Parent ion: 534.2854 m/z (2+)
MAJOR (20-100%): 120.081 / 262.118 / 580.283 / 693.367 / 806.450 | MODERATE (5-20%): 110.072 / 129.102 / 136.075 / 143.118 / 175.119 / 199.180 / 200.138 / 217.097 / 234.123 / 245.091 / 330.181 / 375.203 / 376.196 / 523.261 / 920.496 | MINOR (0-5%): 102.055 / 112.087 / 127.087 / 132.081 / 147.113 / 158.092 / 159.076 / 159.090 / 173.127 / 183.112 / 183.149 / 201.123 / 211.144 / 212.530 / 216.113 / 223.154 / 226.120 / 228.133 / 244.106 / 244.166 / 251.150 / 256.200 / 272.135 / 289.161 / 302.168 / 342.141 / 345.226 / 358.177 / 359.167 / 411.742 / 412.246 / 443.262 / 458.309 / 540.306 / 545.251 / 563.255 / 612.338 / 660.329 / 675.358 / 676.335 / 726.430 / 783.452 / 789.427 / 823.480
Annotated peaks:
175.12 → y1 +R
289.16 → y2 +N
376.20 → y3 +S
523.26 → y4 +F
580.28 → y5 +G
693.37 → y6 +I
806.45 → y7 +I
920.50 → y8 +N
262.12 → b2 +FN
375.20 → b3 +I
158.09 → y1-NH3
272.14 → y2-NH3
359.17 → y3-NH3
563.26 → y5-NH3
676.34 → y6-NH3
789.43 → y7-NH3
244.11 → b2-H2O
245.09 → b2-NH3
358.18 → b3-NH3
234.12 → a2
200.14 → NI-CO internal
228.13 → NI internal
112.09 → imm. R-NH3
120.08 → imm. F
Top candidate: FNIIGFSNR (confident)
Modified residues: none
Chemical formula: C49H74N14O13
Theoretical neutral mass: 1066.5560 Da
Precursor error: +0.3 ppm
Share of listed intensity explained: 76%
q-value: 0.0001
Organism: Mus musculus

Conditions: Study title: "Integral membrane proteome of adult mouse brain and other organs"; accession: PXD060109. The material is from Mus musculus. Experimental condition: genotype: wild type; material: bladder; extract: integral membrane fraction (carbonate-extracted); time: adult. For digestion, trypsin was used.